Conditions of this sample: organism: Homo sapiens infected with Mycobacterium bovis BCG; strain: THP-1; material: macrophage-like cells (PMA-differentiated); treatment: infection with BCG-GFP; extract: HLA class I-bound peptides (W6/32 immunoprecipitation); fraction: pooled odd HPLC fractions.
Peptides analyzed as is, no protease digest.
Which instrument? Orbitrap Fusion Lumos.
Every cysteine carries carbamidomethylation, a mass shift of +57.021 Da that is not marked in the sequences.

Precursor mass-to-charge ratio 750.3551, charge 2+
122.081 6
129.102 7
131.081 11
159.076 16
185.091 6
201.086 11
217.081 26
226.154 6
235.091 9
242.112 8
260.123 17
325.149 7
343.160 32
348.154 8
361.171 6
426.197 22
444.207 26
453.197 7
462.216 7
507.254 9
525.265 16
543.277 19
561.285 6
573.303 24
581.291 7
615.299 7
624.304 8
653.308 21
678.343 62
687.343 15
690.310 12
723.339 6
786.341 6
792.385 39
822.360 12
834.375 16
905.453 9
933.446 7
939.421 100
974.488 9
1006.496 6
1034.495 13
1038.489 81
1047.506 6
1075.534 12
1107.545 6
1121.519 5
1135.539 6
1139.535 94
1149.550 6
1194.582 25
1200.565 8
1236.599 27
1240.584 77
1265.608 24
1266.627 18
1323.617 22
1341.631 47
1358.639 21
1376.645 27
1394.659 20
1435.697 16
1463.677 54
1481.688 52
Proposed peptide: SATTTVM[Oxidation]NPKFAES (secure)
Mods: oxidation on M7
Formula: C63H102N16O24S
Precursor mass error: -1.1 ppm
Matched intensity: 70%
Cleavages seen: 12 of 13
Protein match: Integrin beta-2 (ITGB2, P05107)
Location: 756-769
Measured neutral mass: 1498.696 Da
Order not fixed by the main ion series: S1-A2
Marked peaks:
* 131.081 = a2
* 159.076 = b2
* 201.086 = AE internal
* 217.081 = y2-H2O
* 226.154 = PK internal
* 235.091 = y2
* 242.112 = b3-H2O
* 260.123 = b3
* 343.160 = b4-H2O
* 348.154 = FAE internal
* 361.171 = b4
* 444.207 = b5-H2O
* 453.197 = y4
* 462.216 = b5
* 543.277 = b6-H2O
* 561.285 = b6
* 573.303 = PKFAE internal
* 581.291 = y5
* 624.304 = b12-H2O^2
* 678.343 = y6
* 690.310 = b7-H2O
* 792.385 = y7
* 822.360 = b8
* 939.421 = y8
* 974.488 = y9-CH4SO
* 1038.489 = y9
* 1047.506 = b10
* 1075.534 = y10-CH4SO
* 1121.519 = y10-H2O
* 1139.535 = y10
* 1194.582 = b11
* 1240.584 = y11
* 1265.608 = b12
* 1323.617 = y12-H2O
* 1341.631 = y12
* 1376.645 = b13-H2O
* 1394.659 = b13